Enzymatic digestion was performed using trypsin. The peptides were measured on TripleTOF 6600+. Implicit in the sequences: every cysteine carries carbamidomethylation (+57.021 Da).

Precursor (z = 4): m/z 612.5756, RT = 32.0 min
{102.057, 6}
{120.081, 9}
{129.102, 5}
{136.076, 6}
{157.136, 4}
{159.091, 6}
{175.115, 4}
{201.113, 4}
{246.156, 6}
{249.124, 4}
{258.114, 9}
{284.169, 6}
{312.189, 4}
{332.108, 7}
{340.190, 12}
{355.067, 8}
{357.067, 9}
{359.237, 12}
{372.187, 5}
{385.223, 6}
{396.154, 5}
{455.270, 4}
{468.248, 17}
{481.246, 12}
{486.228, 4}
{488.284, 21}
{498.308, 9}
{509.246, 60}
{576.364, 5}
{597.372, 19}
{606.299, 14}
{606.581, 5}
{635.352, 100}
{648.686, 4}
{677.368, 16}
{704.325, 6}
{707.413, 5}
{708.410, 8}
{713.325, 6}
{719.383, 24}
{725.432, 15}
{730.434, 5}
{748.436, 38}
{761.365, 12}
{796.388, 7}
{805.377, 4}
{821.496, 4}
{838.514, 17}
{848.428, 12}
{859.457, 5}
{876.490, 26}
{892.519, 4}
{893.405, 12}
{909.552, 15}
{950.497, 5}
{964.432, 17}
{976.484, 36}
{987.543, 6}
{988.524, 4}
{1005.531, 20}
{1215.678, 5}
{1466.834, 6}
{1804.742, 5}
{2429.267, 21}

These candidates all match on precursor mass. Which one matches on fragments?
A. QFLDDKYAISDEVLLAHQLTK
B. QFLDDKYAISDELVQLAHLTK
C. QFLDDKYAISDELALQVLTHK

C = QFLDDKYAISDELALQVLTHK. b and y ions with a match: 4 for A, 6 for B and 12 for C.

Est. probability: 0.99
Fragment ions: y2 (284.169); y3 (385.223); y4 (498.308); y5 (597.372); y6 (725.432); y7 (838.514); y8 (909.552); y12++ (677.368); y13 (1466.834); y17+++ (648.686); b12++ (713.325); b14++ (805.377); y1-H2O (129.102); y6-H2O (707.413); y6-NH3 (708.410); y7-NH3 (821.496); y8-NH3 (892.519); b3-NH3 (372.187); b4-H2O (486.228); b7-NH3 (893.405); b8-NH3 (964.432); b12-H2O++ (704.325); b13-NH3++ (761.365); b14-H2O++ (796.388); internal-SDE (332.108); imm E (102.057); imm F (120.081); imm Y (136.076)